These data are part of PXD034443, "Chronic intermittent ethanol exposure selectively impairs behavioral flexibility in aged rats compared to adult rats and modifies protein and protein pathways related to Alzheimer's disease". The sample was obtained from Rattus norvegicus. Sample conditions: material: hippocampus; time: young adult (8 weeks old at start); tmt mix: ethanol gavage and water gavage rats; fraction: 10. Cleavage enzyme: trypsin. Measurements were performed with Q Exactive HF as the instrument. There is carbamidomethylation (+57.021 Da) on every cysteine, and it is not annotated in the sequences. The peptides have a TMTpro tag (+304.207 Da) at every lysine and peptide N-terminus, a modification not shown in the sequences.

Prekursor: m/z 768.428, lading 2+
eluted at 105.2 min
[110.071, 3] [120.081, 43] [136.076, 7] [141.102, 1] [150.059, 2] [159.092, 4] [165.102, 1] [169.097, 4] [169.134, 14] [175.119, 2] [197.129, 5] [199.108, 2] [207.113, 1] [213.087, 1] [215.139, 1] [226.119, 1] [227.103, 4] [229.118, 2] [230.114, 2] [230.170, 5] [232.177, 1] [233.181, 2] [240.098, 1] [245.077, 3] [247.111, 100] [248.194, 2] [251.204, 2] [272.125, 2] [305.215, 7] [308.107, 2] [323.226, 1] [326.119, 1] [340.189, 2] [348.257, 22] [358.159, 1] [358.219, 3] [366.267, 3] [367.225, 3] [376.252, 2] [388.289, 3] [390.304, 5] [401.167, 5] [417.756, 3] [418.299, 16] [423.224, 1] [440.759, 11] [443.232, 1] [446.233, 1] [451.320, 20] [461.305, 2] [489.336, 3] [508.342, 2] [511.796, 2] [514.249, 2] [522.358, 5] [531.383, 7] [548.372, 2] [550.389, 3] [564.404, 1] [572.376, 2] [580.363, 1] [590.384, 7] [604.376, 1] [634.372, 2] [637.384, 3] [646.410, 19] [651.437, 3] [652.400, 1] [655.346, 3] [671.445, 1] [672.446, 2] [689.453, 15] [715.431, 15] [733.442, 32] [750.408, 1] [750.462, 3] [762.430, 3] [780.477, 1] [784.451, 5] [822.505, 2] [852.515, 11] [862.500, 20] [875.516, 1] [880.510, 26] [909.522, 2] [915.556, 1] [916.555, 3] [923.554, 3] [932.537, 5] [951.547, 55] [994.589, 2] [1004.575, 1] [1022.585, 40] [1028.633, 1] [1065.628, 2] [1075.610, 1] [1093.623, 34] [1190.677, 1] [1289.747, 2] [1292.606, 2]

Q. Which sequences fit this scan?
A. {"ILDSFAAAPVPM": "confident"}

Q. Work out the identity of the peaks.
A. {"120.081": "imm F", "141.102": "int AP-CO", "150.059": "y1", "169.097": "int AP", "169.134": "int PV-CO", "197.129": "int PV", "229.118": "int LD", "247.111": "y2", "305.215": "cleaved tag", "390.304": "a1", "418.299": "b1", "443.232": "y4", "531.383": "b2", "646.410": "b3", "715.431": "b4-H2O", "733.442": "b4", "852.515": "a5", "862.500": "b5-H2O", "880.510": "b5", "923.554": "a6", "951.547": "b6", "994.589": "a7", "1004.575": "b7-H2O", "1022.585": "b7", "1065.628": "a8", "1075.610": "b8-H2O", "1093.623": "b8", "1190.677": "b9", "1289.747": "b10"}